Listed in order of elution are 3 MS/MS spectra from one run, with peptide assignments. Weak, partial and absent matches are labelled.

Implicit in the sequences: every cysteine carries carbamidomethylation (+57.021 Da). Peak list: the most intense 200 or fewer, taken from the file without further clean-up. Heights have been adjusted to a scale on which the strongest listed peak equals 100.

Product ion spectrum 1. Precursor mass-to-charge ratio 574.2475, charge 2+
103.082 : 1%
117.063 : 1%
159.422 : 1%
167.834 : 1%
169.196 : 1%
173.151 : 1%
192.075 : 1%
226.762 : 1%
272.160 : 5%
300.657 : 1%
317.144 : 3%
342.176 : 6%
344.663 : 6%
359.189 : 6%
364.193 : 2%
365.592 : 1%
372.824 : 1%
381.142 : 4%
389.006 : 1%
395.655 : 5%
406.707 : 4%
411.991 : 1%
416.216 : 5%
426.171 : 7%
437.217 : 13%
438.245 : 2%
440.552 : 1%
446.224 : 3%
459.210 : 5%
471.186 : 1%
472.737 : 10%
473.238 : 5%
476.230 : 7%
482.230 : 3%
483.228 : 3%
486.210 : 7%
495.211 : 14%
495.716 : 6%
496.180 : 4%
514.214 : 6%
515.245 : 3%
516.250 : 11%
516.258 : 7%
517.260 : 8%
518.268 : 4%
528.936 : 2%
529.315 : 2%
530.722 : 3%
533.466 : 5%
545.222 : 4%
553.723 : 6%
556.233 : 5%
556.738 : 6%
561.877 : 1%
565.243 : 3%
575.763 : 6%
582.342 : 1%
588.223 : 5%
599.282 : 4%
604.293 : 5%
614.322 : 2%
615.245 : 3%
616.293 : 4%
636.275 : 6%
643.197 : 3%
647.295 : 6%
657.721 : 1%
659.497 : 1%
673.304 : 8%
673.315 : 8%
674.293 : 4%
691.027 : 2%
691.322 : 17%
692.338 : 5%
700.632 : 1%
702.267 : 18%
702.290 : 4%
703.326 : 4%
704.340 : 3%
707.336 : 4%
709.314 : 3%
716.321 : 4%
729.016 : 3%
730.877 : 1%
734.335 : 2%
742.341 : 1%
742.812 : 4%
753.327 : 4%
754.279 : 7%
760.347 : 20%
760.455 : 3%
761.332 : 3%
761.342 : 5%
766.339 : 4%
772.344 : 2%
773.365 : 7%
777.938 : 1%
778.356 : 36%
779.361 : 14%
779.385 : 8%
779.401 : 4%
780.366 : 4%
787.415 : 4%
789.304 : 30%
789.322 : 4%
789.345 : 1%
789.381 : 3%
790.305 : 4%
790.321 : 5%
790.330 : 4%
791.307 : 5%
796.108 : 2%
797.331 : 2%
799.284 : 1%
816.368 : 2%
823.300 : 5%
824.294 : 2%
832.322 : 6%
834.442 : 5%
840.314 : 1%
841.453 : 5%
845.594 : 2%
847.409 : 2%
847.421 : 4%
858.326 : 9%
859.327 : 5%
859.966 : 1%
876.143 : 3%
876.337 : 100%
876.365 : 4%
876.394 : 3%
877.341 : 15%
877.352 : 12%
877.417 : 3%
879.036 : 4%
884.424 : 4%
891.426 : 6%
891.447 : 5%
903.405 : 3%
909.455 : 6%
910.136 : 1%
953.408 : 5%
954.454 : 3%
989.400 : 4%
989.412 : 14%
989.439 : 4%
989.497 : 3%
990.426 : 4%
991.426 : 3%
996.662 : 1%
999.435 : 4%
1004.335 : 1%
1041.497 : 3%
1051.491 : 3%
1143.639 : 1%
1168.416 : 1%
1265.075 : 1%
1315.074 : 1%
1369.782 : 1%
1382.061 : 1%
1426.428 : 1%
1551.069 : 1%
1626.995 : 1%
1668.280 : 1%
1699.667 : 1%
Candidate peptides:
* VTAQDHGS(ph)PR (confidence 75%)
Assigned peaks:
  272.160 b3
  515.245 b5
  565.243 parent-H2O++
  615.245 y5-H2O
  691.322 b7-H2O
  709.314 b7
  778.356 b8-H3PO4
  779.361 b8-H3PO4 iso1
  780.366 b8-H3PO4 iso2
  858.326 b8-H2O
  859.327 b8-H2O iso1
  876.337 b8
  877.341 b8 iso1

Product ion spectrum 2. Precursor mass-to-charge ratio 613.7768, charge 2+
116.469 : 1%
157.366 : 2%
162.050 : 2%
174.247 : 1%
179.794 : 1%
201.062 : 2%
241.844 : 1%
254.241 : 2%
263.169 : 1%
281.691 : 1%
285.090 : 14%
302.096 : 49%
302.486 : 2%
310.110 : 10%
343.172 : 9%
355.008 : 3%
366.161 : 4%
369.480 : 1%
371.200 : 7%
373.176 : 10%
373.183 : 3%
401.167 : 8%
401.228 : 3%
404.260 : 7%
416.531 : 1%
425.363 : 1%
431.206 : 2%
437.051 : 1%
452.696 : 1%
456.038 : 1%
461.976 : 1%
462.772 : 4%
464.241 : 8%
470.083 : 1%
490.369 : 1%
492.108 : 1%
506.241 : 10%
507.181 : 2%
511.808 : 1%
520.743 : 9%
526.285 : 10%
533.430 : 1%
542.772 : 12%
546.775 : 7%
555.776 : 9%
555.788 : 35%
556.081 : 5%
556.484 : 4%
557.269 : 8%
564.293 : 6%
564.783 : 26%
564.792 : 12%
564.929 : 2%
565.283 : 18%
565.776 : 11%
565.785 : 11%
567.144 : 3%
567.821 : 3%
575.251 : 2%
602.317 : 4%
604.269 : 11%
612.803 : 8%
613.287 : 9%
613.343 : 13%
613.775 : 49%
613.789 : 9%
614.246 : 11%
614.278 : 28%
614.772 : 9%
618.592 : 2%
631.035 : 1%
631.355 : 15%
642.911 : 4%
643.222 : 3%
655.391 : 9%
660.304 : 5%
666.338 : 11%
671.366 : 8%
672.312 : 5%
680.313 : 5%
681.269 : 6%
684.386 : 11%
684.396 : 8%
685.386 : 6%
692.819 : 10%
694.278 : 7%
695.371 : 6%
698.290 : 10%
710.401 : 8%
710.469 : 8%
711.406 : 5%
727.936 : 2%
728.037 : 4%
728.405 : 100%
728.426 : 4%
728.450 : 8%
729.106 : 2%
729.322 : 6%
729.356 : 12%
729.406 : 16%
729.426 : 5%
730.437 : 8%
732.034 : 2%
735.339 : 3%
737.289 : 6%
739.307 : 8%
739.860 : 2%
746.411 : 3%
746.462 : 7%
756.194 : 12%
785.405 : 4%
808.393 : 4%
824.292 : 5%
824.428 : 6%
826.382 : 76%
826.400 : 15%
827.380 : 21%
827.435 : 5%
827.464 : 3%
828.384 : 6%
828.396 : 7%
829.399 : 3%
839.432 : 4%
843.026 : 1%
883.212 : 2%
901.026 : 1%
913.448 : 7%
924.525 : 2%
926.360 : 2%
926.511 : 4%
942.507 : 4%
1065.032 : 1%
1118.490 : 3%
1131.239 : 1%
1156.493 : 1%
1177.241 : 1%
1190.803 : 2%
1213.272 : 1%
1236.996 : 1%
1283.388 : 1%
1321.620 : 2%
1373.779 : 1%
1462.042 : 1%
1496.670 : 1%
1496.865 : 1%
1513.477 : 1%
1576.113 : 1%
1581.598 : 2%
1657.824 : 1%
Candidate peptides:
* DADVPGTS(ph)TRK (confidence 75%)
* DADVPGT(ph)STRK (confidence 15%)
* DADVPGTST(ph)RK (confidence 10%)
The doubt is over which residue is modified.
Assigned peaks, taking the likeliest candidate:
  302.096 b3
  401.167 b4
  404.260 y3
  520.743 y9++
  564.783 parent-H3PO4++
  565.283 parent-H3PO4++ iso1
  565.785 parent-H3PO4++ iso2
  613.775 parent++
  614.278 parent++ iso1
  631.355 y6-H3PO4
  672.312 y5
  728.405 y7-H3PO4
  729.322 y6
  826.382 y7
  827.380 y7 iso1
  827.464 y8-H3PO4
  828.384 y7 iso2
  942.507 y9-H3PO4

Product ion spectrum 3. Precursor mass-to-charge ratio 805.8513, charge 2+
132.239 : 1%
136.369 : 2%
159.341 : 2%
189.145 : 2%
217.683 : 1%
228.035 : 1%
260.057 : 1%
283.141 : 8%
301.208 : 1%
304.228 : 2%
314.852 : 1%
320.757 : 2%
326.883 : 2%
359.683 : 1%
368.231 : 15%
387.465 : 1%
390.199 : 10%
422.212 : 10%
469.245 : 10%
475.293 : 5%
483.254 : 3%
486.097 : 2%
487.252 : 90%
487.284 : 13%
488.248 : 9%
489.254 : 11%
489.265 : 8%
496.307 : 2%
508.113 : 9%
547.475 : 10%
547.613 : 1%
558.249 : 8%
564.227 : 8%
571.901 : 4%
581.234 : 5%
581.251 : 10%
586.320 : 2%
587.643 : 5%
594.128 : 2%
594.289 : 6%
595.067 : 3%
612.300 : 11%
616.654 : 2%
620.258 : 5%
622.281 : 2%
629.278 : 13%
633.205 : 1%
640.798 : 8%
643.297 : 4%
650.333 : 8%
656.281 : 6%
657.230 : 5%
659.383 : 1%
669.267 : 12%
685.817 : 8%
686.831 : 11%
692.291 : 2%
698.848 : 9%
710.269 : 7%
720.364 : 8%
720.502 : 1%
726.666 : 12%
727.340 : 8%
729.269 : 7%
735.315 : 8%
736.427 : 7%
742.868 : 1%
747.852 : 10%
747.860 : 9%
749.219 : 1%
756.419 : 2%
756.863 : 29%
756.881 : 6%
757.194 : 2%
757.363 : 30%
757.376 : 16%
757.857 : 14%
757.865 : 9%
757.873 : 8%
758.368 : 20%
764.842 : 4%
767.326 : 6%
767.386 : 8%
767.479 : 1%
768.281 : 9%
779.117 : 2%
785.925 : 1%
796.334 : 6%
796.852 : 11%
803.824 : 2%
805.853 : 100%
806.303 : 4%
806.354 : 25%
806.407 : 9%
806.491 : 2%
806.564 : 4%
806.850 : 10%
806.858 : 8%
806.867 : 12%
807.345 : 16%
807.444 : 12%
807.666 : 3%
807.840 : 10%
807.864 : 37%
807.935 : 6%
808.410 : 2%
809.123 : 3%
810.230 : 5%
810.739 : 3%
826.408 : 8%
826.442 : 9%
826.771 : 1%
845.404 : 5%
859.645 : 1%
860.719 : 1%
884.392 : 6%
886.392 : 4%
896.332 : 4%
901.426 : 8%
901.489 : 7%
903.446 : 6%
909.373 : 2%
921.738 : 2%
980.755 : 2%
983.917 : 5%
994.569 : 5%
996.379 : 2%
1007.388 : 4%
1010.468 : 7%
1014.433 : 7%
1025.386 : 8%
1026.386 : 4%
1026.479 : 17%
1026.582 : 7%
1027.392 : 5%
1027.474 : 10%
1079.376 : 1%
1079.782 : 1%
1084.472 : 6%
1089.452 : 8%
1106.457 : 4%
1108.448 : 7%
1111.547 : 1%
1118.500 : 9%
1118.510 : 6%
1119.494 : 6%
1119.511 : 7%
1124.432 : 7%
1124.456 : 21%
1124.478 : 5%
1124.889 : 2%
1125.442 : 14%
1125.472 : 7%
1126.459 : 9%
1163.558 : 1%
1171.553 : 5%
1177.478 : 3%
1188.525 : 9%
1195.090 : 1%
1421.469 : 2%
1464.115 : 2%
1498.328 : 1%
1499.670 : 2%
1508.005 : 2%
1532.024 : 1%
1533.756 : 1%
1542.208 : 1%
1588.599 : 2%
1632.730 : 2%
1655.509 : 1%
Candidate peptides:
* AALS(ph)ASEGEEVPQDK (confidence 80%)
* AALSAS(ph)EGEEVPQDK (confidence 15%)
The doubt is over which residue is modified.
Assigned peaks, taking the likeliest candidate:
  390.199 y3
  469.245 y4-H2O
  483.254 b6-H3PO4
  487.252 y4
  581.234 b6
  586.320 y5
  612.300 b7-H3PO4
  629.278 y12-H3PO4++
  669.267 y12-H2O++
  685.817 y13-H3PO4++
  710.269 b7
  756.863 parent-H3PO4++
  757.363 parent-H3PO4++ iso1
  757.865 parent-H3PO4++ iso2
  796.852 parent-H2O++
  805.853 parent++
  806.354 parent++ iso1
  884.392 y8-NH3
  896.332 b9
  901.426 y8
  1025.386 b10
  1026.386 b10 iso1
  1026.479 b11-H3PO4
  1027.392 b10 iso2
  1027.474 b11-H3PO4 iso1
  1124.456 b11
  1188.525 y11

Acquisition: The sample was prepared from Homo sapiens. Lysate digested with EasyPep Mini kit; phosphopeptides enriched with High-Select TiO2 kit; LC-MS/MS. Experimental condition: strain: HEK293T; material: cell lysate; extract: TiO2 phosphopeptide enrichment; genotype: GFP only (control). The digest was prepared with trypsin.